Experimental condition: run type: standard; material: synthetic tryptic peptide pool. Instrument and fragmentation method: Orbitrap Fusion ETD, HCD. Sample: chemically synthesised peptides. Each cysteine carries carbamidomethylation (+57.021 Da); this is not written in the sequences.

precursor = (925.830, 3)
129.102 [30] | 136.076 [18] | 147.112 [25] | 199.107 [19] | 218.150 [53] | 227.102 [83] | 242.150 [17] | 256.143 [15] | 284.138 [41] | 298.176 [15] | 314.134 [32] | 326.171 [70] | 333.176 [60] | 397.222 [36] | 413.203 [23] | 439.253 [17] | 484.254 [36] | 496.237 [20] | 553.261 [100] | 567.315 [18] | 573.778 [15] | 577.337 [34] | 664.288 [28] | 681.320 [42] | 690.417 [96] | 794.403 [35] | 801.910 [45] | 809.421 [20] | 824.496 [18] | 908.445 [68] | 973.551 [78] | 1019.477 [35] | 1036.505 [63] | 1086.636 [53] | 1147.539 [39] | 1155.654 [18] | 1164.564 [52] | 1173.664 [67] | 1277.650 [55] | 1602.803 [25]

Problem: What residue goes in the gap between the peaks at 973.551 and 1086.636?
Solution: The step is 113.085; leucine or isoleucine (L/I) has residue mass 113.084 and matches it.

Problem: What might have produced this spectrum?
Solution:
1. YSVKVLPWLSPEVLQQNLQGYDAK, probability 99%

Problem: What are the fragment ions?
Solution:
129.102  y1-H2O
136.076  immonium Y
147.112  y1
199.107  internal PE-CO
218.150  y2
227.102  internal PE
242.150  internal LQ
256.143  internal PW-CO
284.138  internal PW
298.176  internal LSP
314.134  internal SPE
326.171  internal PEV
333.176  y3
397.222  internal LPW
413.203  internal SPEV
439.253  internal PEVL
484.254  internal PWLS
496.237  y4
553.261  y5
567.315  internal PEVLQ
573.778  y10-H2O^2
577.337  b5
664.288  y6-NH3
681.320  y6
690.417  b6
794.403  y7
801.910  y14^2
908.445  y8
973.551  b8
1019.477  y9-NH3
1036.505  y9
1086.636  b9
1147.539  y10-NH3
1155.654  b10-H2O
1164.564  y10
1173.664  b10
1277.650  y11
1602.803  y14

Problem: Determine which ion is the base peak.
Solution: At m/z 553.261: y5, corresponding to the last 5 residues (GYDAK), charge 1+.

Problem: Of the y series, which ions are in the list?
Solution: y1, y2, y3, y4, y5, y6, y7, y8, y9, y10, y11 and y14.